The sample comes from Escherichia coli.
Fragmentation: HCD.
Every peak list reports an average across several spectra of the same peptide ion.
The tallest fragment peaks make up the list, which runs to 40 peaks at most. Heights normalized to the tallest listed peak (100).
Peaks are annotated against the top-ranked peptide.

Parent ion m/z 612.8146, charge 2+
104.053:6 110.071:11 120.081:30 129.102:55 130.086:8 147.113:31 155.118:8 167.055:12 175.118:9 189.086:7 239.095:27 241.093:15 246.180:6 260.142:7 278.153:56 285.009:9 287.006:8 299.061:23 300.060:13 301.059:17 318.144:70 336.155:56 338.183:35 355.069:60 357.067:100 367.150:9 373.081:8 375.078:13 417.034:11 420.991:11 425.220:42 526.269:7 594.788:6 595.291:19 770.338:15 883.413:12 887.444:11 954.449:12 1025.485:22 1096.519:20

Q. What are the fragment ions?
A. [(175.118, "y1 +R"), (338.183, "y2 +Y"), (883.413, "y7"), (954.449, "y8 +A"), (1025.485, "y9 +A"), (1096.519, "y10 +A"), (887.444, "b9")]

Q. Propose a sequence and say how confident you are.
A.
1. KAAALTESDYR (prob. 99%)

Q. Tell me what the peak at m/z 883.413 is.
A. Ion y7 is the peak at m/z 883.413: the last 7 residues (LTESDYR), charge 1+.

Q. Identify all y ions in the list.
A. y1, y2, y7, y8, y9 and y10.

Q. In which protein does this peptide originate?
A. Protein SopB (sopB, P62558), residues 124 to 134.